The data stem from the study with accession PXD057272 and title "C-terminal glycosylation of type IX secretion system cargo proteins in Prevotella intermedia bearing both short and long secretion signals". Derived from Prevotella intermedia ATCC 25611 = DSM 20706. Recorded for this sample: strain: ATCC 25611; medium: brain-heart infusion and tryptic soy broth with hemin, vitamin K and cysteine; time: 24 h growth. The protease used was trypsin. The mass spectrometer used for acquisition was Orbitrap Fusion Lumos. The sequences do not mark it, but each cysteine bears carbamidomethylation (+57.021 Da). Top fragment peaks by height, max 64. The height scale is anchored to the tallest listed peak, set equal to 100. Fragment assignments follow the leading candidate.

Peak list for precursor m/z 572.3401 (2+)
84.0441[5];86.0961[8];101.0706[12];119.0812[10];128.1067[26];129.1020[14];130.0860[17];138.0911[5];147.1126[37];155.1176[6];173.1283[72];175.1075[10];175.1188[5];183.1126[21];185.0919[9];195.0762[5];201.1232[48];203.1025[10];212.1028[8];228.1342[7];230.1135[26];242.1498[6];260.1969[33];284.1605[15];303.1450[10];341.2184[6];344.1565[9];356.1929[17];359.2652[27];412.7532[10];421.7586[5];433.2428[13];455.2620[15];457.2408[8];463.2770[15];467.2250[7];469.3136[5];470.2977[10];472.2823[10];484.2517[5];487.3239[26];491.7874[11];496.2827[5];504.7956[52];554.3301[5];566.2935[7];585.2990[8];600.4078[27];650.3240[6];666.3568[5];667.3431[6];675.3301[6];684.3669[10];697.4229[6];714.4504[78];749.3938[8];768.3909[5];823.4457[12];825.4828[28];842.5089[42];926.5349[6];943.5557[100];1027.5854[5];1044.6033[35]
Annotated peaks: y1+ 147.1126, y2+ 260.1969, y3+ 359.2652, y4+ 487.3239, y5+ 600.4078, y6+ 714.4504, y7+ 842.5089, y7++ 421.7586, y8+ 943.5557, y8++ 472.2823, y9+ 1044.6033, b2+ 201.1232, y1-H2O+ 129.1020, y1-NH3+ 130.0860, y4-H2O+ 469.3136, y4-NH3+ 470.2977, y6-NH3+ 697.4229, y7-NH3+ 825.4828, y8-NH3+ 926.5349, y8-H2O++ 463.2770, y9-NH3+ 1027.5854, b2-H2O+ 183.1126, b3-H2O+ 284.1605, b7-NH3+ 768.3909, a2+ 173.1283, int(TT-CO) 175.1075, int(TT-H2O) 185.0919, int(TT) 203.1025, int(TQ-H2O) 212.1028, int(NL) 228.1342, int(TQ) 230.1135, int(LQ) 242.1498, int(LQV) 341.2184, int(TQN) 344.1565, int(QNL) 356.1929, int(NLQV) 455.2620, int(TQNL) 457.2408, int(QNLQ) 484.2517, Q-NH3 immonium 84.0441, L/I immonium 86.0961, Q immonium 101.0706
Rank 1: VTTQNLQVLK
Confidence: very strong
Alternative assignments: nothing close
Theoretical neutral mass: 1142.6659 Da; Explained intensity: 78%; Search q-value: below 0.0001; Protein: Large ribosomal subunit protein uL3 (rplC, A0A0S3UJT6); Organism: Prevotella intermedia